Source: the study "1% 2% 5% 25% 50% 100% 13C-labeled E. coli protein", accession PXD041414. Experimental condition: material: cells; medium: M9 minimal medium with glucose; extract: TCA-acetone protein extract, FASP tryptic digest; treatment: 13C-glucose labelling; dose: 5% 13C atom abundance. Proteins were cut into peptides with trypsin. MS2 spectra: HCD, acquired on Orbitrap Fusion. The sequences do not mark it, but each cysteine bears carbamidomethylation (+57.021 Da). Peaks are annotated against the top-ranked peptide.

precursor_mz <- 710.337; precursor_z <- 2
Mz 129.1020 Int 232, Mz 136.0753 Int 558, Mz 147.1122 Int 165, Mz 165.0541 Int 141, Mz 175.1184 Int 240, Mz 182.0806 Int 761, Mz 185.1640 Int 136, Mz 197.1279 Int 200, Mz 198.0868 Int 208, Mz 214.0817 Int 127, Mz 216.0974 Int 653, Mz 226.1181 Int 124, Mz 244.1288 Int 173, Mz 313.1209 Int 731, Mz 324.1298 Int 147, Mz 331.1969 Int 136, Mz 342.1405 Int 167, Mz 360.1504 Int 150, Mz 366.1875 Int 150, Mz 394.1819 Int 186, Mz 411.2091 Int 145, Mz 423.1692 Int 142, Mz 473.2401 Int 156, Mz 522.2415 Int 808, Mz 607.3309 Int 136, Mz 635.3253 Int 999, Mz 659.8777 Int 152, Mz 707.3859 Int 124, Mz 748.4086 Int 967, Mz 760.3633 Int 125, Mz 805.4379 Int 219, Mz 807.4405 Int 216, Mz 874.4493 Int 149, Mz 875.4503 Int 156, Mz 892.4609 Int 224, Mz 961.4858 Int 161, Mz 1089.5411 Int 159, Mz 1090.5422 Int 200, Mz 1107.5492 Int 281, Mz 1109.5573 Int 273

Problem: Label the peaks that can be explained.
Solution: [(182.0806, "y(1) +Y"), (313.1209, "y(2) +M"), (394.1819, "b(4)"), (522.2415, "b(5) +Q"), (635.3253, "b(6) +I"), (748.4086, "b(7) +I"), (892.4609, "b(9) +GS"), (1107.5492, "b(11) +SQ"), (423.1692, "y(3)-18"), (874.4493, "b(9)-18"), (961.4858, "b(10)-18"), (1089.5411, "b(11)-18"), (366.1875, "a(4)"), (607.3309, "a(6)"), (198.0868, "int. SQ-18"), (216.0974, "int. SQ"), (360.1504, "int. GSSQ"), (136.0753, "Imm-Y"), (875.4503, "b(9)-18 13C"), (1090.5422, "b(11)-18 13C")]

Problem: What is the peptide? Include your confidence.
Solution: AANHQIIGSSQMY (prob. 0.99)

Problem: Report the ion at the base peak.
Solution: m/z 635.3253: b(6), the first 6 residues (AANHQI), charge 1+.